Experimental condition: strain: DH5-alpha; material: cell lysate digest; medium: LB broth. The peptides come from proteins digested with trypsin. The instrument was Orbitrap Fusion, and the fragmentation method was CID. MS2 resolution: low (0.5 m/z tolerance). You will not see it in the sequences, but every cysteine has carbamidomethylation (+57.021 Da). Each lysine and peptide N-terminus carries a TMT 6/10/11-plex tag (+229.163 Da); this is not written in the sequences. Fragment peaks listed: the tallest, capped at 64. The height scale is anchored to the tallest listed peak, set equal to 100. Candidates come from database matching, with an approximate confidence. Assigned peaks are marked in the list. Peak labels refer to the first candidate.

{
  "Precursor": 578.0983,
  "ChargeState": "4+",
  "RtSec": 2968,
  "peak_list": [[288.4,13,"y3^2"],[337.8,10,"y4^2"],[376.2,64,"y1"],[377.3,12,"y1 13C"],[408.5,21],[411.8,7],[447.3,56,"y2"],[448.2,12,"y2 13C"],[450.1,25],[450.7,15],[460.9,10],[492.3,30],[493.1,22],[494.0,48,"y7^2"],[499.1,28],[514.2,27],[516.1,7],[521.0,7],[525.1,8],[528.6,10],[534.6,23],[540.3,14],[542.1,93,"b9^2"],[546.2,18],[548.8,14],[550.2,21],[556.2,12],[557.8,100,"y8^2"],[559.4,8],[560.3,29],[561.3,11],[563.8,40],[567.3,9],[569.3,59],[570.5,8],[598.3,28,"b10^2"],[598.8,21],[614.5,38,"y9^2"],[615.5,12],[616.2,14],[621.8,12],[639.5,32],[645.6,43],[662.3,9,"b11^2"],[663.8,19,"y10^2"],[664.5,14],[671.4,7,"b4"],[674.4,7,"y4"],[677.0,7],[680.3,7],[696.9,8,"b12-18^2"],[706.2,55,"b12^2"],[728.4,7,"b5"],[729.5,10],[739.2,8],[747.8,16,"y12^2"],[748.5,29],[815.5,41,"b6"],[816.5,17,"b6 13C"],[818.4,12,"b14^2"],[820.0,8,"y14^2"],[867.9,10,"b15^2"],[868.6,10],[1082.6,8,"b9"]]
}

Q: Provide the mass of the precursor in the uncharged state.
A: Take the m/z, subtract 1.00728, multiply what remains by 4, and you get 2308.364 Da.

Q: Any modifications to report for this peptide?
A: No, none.

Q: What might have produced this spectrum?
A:
1) IQVTGSPAVLQSPQVQAK | confident

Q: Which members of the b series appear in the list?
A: b4, b5, b6, b9, b10, b11, b12, b14 and b15.

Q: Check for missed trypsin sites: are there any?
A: Zero missed sites.

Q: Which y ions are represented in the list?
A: y1, y2, y3, y4, y7, y8, y9, y10, y12 and y14.

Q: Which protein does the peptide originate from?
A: High frequency lysogenization protein HflD (hflD, Q8X736), residues 149 to 166.